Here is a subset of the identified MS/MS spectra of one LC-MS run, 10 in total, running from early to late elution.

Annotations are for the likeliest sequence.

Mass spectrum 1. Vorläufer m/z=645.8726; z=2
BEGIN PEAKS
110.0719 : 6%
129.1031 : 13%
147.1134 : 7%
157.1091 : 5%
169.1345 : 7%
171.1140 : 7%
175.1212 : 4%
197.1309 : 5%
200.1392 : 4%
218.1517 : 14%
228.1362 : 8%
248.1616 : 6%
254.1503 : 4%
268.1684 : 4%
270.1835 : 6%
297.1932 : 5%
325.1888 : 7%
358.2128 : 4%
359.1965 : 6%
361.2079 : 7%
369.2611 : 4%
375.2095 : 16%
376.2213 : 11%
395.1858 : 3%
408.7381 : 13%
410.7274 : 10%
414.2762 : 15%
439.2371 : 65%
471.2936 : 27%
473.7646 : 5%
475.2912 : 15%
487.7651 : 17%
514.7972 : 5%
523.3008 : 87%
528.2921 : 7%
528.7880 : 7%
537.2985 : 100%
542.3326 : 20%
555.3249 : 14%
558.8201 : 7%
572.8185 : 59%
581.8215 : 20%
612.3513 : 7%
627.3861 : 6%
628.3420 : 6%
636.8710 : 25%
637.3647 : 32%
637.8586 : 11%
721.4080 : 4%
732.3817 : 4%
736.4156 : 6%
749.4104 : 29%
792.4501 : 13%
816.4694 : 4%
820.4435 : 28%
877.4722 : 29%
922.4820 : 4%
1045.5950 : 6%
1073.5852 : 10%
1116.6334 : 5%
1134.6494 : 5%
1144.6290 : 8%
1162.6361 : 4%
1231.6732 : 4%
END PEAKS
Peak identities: 537.2985 = b11(2+); 439.2371 = b9(2+); 572.8185 = b12(2+); 637.3647 = precursor-NH3(2+); 877.4722 = b9; 749.4104 = b7; 820.4435 = b8; 471.2936 = y5; 636.8710 = precursor-H2O(2+); 542.3326 = y6; 487.7651 = b10(2+); 375.2095 = b7(2+); 414.2762 = y4; 218.1517 = y2; 555.3249 = b5; 129.1031 = y1-H2O; 792.4501 = a8; 1073.5852 = b11; 410.7274 = b8(2+); 1144.6290 = b12; 169.1345 = int(PV-CO); 528.7880 = b11-NH3(2+); 325.1888 = int(AGPV); 558.8201 = y12-H2O(2+); 171.1140 = int(IG); 612.3513 = b6; 528.2921 = b11-H2O(2+); 147.1134 = y1; 736.4156 = y8; 110.0719 = imm(H); 1045.5950 = a11; 270.1835 = int(VIG); 1116.6334 = y12-H2O; 197.1309 = int(PV); 369.2611 = b3; 268.1684 = int(PVA); 922.4820 = y10; 732.3817 = b7-NH3; 254.1503 = int(GPV); 200.1392 = y2-H2O
Match: RVIGEGHAGPVAK
Estimated confidence: secure
Also possible: none in contention
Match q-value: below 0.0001
Neutral mass: 1289.731 Da

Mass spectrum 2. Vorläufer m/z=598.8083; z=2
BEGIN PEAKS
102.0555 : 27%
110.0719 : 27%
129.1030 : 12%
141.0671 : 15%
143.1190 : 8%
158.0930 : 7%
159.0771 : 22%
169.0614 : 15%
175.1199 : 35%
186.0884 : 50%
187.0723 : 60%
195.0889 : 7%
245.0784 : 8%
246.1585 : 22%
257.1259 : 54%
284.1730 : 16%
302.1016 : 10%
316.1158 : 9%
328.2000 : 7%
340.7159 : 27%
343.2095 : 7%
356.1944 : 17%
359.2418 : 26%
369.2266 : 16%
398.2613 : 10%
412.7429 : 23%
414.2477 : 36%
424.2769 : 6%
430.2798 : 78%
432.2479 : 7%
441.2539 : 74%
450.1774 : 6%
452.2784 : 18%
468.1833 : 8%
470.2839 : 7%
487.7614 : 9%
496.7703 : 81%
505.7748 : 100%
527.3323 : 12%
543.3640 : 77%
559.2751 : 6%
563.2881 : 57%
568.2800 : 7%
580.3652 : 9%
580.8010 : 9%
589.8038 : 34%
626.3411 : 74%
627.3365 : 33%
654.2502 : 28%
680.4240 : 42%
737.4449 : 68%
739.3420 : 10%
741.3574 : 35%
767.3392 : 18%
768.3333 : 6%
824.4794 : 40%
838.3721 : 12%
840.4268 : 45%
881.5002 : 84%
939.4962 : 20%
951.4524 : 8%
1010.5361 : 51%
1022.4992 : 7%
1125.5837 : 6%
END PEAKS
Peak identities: 505.7748 = y10(2+); 881.5002 = y9; 496.7703 = y10-H2O(2+); 430.2798 = y4; 543.3640 = y5; 441.2539 = y9(2+); 737.4449 = y7; 187.0723 = b2; 563.2881 = y11(2+); 1010.5361 = y10; 680.4240 = y6; 824.4794 = y8; 175.1199 = y1; 589.8038 = precursor-H2O(2+); 654.2502 = b7; 110.0719 = imm(H); 102.0555 = imm(E); 340.7159 = y6(2+); 359.2418 = y3; 412.7429 = y8(2+); 246.1585 = y2; 159.0771 = a2; 767.3392 = b8; 369.2266 = y7(2+); 169.0614 = b2-H2O; 838.3721 = b9; 302.1016 = int(DEG); 739.3420 = a8; 316.1158 = b3; 245.0784 = int(DE); 951.4524 = b10; 195.0889 = int(GH); 1022.4992 = b11; 158.0930 = y1-NH3; 432.2479 = y9-H2O(2+)
Match: ADEGSGHLALAR
Estimated confidence: secure
Also possible: none in contention
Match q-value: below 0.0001
Neutral mass: 1195.602 Da

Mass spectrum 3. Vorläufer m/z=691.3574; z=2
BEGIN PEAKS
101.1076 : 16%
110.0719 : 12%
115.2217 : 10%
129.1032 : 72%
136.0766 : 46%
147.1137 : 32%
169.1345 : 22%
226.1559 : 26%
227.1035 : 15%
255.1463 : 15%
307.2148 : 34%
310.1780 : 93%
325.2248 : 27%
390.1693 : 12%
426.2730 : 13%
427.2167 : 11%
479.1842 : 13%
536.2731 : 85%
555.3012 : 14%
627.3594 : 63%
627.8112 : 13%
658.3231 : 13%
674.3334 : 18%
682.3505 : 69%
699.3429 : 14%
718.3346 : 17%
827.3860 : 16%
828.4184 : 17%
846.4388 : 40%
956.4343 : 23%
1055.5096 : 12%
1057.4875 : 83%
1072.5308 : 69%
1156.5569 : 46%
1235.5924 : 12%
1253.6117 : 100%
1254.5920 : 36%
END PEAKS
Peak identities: 1253.6117 = y10; 310.1780 = y2; 536.2731 = y4; 1057.4875 = y8; 129.1032 = y1-H2O; 682.3505 = precursor-H2O(2+); 1072.5308 = b9; 136.0766 = imm(Y); 1156.5569 = y9; 846.4388 = b7; 307.2148 = b3-H2O; 147.1137 = y1; 325.2248 = b3; 226.1559 = b2; 956.4343 = y7; 101.1076 = a1; 227.1035 = int(PE); 699.3429 = y5; 426.2730 = b4; 1235.5924 = b10; 1055.5096 = b9-NH3; 390.1693 = int(YPE)
Match: KPVTEQYPEYK
Estimated confidence: secure
Also possible: none in contention
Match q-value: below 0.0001
Neutral mass: 1380.700 Da

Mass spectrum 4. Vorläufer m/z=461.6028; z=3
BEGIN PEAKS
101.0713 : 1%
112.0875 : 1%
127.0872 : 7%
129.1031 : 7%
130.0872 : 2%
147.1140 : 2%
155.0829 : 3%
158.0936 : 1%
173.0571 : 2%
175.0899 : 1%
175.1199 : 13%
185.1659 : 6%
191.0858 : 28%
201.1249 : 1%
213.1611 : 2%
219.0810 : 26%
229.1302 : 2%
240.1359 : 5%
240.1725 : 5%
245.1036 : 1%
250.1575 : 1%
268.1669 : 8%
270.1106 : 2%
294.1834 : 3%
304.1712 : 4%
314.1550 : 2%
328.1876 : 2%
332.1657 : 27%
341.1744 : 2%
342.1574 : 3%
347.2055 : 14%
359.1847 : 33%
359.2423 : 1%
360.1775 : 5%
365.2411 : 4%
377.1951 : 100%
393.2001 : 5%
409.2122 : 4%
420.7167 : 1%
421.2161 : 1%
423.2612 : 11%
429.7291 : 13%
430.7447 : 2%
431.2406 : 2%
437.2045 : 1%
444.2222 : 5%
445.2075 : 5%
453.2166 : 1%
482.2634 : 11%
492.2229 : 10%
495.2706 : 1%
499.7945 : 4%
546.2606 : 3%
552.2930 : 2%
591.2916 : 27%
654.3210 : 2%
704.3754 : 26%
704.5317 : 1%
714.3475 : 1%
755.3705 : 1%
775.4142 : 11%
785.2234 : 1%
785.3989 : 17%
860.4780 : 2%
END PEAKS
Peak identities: 175.1199 = y1; 423.2612 = y11(3+); 499.7945 = y9(2+); 365.2411 = y6(2+); 654.3210 = b6; 112.0875 = imm(R-NH3); 158.0936 = y1-NH3; 201.1249 = a2; 755.3705 = b7
Match: DLRPGDTVVVRR
Estimated confidence: probable
Also possible: none in contention
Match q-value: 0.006
Neutral mass: 1381.787 Da

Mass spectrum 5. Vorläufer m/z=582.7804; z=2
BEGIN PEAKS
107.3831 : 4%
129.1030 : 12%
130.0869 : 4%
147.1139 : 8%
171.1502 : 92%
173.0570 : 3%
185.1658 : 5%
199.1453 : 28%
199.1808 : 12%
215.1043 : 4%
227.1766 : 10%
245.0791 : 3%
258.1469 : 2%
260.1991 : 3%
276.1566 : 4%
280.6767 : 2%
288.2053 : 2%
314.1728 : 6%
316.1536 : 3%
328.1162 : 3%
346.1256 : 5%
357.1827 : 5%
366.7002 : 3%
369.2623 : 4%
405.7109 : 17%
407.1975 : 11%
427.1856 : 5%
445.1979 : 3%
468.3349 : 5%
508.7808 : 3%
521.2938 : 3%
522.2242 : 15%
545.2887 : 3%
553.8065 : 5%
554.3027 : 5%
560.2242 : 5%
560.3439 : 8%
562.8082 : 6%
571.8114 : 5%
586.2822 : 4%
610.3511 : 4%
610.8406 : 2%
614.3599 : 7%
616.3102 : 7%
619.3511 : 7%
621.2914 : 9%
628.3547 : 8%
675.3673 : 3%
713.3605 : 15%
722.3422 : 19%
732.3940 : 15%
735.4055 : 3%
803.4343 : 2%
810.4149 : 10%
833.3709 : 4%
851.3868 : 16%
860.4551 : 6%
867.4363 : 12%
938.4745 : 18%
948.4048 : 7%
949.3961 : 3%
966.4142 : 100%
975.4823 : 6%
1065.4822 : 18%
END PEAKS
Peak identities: 966.4142 = y8; 171.1502 = a2; 199.1453 = b2; 722.3422 = y6; 1065.4822 = y9; 851.3868 = y7; 522.2242 = y4; 129.1030 = y1-H2O; 407.1975 = y3; 621.2914 = y5; 147.1139 = y1; 948.4048 = y8-H2O; 314.1728 = b3; 346.1256 = int(DET); 215.1043 = int(VD); 276.1566 = y2; 130.0869 = y1-NH3; 833.3709 = y7-H2O; 316.1536 = int(TVD); 245.0791 = int(DE); 328.1162 = int(DET-H2O); 445.1979 = int(VDET); 258.1469 = y2-H2O
Match: VVDETVDMEK
Estimated confidence: secure
Also possible: none in contention
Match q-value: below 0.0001
Neutral mass: 1163.546 Da

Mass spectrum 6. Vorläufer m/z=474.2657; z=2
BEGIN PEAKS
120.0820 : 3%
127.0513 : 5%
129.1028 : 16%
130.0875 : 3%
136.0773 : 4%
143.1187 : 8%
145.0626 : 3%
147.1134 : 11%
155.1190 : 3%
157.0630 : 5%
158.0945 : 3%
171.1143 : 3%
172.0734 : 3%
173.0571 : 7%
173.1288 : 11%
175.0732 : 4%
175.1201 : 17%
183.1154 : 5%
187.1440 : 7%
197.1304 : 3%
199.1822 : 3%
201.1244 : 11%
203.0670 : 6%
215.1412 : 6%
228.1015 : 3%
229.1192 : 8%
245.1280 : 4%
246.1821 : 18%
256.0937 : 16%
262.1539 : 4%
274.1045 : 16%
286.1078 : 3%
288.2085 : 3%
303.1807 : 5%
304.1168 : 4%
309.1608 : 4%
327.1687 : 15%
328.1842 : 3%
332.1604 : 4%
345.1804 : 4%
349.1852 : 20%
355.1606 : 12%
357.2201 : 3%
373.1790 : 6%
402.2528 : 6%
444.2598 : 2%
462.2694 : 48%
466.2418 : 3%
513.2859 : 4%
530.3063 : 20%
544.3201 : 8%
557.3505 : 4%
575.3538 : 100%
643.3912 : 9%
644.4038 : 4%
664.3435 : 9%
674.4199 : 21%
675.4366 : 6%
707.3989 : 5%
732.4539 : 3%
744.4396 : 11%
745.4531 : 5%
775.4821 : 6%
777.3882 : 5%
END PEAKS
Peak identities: 575.3538 = y5; 462.2694 = y4; 674.4199 = y6; 349.1852 = y3; 175.1201 = y1; 274.1045 = b3; 256.0937 = b3-H2O; 355.1606 = b4-H2O; 201.1244 = int(TV); 173.1288 = int(TV-CO); 173.0571 = b2; 373.1790 = b4; 775.4821 = y7; 157.0630 = int(SS-H2O); 183.1154 = int(TV-H2O); 245.1280 = y2-NH3; 557.3505 = y5-H2O; 175.0732 = int(SS); 332.1604 = y3-NH3; 262.1539 = y2; 345.1804 = a4; 158.0945 = y1-NH3; 145.0626 = a2; 444.2598 = y4-H2O
Match: GDTVILSSR
Estimated confidence: secure
Also possible: none in contention
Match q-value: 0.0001
Neutral mass: 946.517 Da
Apparently also in the isolation window: SDTLQNLR, 2+, precursor 473.75. Ions: 203.0670 = b2; 304.1168 = b3; 530.3063 = y4; 643.3912 = y5; 744.4396 = y6

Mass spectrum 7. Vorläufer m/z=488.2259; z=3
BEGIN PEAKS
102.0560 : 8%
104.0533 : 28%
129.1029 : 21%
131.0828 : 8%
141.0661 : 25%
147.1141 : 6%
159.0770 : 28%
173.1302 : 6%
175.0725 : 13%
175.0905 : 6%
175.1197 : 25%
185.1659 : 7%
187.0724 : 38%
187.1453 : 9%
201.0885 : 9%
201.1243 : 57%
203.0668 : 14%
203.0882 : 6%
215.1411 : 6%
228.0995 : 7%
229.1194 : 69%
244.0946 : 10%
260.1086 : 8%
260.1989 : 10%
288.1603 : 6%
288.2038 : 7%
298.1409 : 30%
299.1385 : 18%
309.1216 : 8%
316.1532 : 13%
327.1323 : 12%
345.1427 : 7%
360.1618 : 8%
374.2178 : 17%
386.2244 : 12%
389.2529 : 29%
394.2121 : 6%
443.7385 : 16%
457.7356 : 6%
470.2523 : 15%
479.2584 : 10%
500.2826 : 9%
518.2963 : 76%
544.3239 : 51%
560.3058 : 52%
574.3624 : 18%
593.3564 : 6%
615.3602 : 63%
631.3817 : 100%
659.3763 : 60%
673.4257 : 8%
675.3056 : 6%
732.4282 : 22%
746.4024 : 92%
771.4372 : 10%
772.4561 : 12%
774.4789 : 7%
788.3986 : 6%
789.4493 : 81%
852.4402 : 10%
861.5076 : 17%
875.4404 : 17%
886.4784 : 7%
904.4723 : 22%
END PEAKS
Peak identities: 175.1197 = y1; 374.2178 = y4; 203.0668 = b2; 175.0725 = a2; 788.3986 = y8; 675.3056 = y7
Match: SDSFTHLDADGAAR
Estimated confidence: probable
Also possible: none in contention
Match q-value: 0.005
Neutral mass: 1461.656 Da
Apparently also in the isolation window: DSIVAAAEAK, 2+, precursor 487.76. Ions: 147.1141 = y1; 316.1532 = b3; 560.3058 = y6; 659.3763 = y7; 772.4561 = y8

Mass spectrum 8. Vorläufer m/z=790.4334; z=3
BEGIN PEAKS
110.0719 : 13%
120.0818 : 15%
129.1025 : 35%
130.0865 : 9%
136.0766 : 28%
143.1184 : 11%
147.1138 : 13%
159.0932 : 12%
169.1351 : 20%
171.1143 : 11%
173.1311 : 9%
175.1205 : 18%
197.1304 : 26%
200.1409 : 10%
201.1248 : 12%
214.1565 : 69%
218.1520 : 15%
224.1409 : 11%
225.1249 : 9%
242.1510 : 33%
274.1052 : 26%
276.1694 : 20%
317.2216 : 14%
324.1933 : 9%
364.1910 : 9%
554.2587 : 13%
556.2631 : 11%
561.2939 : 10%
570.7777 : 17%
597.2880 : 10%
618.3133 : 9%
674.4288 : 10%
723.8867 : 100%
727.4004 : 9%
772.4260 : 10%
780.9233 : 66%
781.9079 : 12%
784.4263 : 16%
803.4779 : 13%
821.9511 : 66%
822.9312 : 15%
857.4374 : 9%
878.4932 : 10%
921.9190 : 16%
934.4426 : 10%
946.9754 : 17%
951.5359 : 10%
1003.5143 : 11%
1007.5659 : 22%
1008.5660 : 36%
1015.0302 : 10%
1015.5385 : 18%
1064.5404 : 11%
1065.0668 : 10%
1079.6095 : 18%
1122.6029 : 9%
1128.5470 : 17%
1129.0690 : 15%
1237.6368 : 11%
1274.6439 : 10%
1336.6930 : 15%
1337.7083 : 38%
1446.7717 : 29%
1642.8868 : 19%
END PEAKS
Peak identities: 723.8867 = y13(2+); 214.1565 = a2; 821.9511 = y15(2+); 242.1510 = b2; 1446.7717 = y13; 136.0766 = imm(Y); 274.1052 = int(SGE); 1642.8868 = y15; 175.1205 = y1; 1015.5385 = y19(2+) 13C; 784.4263 = precursor-H2O(3+); 224.1409 = b2-H2O; 878.4932 = y16(2+); 597.2880 = b6-NH3; 1015.0302 = y19(2+); 561.2939 = y10(2+); 225.1249 = b2-NH3; 727.4004 = b7; 324.1933 = b3-NH3
Match: QLVSGEIPVPIDAEGKEVGYLR
Estimated confidence: probable
Also possible: none in contention
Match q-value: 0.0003
Neutral mass: 2368.278 Da

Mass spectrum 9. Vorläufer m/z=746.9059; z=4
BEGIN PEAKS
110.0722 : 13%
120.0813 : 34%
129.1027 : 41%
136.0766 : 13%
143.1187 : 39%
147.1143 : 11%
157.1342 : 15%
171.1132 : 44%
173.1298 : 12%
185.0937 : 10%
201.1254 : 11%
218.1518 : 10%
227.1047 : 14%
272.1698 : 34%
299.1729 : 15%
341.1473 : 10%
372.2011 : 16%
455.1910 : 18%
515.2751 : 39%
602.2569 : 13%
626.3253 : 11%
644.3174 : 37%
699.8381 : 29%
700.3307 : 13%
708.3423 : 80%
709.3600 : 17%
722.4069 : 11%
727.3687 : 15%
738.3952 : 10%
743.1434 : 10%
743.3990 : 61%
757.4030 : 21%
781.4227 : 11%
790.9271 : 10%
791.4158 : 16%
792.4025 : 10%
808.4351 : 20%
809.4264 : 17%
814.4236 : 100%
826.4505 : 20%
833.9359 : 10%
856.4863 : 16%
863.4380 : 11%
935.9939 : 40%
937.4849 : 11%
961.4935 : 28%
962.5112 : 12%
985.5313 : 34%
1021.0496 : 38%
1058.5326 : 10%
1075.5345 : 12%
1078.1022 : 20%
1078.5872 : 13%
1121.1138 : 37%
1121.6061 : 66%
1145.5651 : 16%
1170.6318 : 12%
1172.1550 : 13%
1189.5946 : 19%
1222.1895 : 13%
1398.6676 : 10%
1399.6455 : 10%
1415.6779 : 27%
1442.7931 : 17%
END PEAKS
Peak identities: 1121.6061 = b22(2+); 743.3990 = y7; 171.1132 = b2; 129.1027 = y1-H2O; 935.9939 = y17(2+); 143.1187 = a2; 1021.0496 = y19(2+); 1121.1138 = y21(2+); 120.0813 = imm(F); 985.5313 = y18(2+); 1442.7931 = y13; 372.2011 = y7(2+); 856.4863 = y8; 727.3687 = b8-NH3; 110.0722 = imm(H); 1170.6318 = y22(2+); 962.5112 = y28(3+); 201.1254 = y2-NH3; 781.4227 = y14-H2O(2+); 147.1143 = y1; 833.9359 = y15(2+); 218.1518 = y2
Match: VATTGNTVSLAVGFSHPVDFKLPEGIEAK
Estimated confidence: probable
Also possible: none in contention
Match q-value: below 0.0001
Neutral mass: 2983.594 Da
Apparently also in the isolation window: ALNVNNTVPENNFGLEGWPR, 3+, precursor 747.71. Ions: 299.1729 = b3; 515.2751 = y4; 644.3174 = y5; 757.4030 = y6; 814.4236 = y7; 826.4505 = b8; 961.4935 = y8; 1075.5345 = y9; 1415.6779 = y12

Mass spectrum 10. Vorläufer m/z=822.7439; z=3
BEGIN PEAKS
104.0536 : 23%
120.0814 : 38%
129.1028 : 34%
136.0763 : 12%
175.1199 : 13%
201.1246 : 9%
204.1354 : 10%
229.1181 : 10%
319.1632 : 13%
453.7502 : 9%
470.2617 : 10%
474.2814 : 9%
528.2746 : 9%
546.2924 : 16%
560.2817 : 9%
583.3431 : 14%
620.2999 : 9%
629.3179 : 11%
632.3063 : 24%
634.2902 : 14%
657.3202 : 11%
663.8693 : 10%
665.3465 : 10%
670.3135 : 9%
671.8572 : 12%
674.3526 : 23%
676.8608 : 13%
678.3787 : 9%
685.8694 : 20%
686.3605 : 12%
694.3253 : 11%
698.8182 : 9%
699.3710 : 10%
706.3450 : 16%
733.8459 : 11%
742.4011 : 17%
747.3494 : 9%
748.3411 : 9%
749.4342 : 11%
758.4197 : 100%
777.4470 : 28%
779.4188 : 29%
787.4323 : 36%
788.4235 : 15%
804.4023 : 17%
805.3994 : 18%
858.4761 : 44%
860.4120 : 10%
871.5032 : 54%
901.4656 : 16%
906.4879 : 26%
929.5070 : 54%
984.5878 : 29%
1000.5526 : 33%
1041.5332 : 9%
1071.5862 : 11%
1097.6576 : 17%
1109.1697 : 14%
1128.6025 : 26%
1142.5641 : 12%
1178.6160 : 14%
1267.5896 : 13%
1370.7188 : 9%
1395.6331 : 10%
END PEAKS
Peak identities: 929.5070 = y9; 858.4761 = y8; 120.0814 = imm(F); 787.4323 = y7; 129.1028 = y1-H2O; 1000.5526 = y10; 777.4470 = b7; 906.4879 = b8; 1128.6025 = y12; 674.3526 = y6; 104.0536 = imm(M); 546.2924 = y5; 706.3450 = y15-H2O(2+); 634.2902 = b11(2+); 319.1632 = y3; 1267.5896 = b11; 1071.5862 = y11; 657.3202 = y6-NH3; 733.8459 = b14(2+); 1395.6331 = b13; 229.1181 = int(VE); 204.1354 = y2; 201.1246 = int(VE-CO); 453.7502 = b8(2+); 474.2814 = b4; 528.2746 = y5-H2O; 678.3787 = b6
Match: LRGFGFVEMDDAGAAAAIQNLDGK
Estimated confidence: secure
Also possible: none in contention
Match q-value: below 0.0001
Neutral mass: 2465.210 Da

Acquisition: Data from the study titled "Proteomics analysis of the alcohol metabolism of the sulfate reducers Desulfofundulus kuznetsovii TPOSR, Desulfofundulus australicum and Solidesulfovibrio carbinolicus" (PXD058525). Cleaved with trypsin. Peptides were fragmented with HCD and the spectra were recorded on Orbitrap Exploris 480.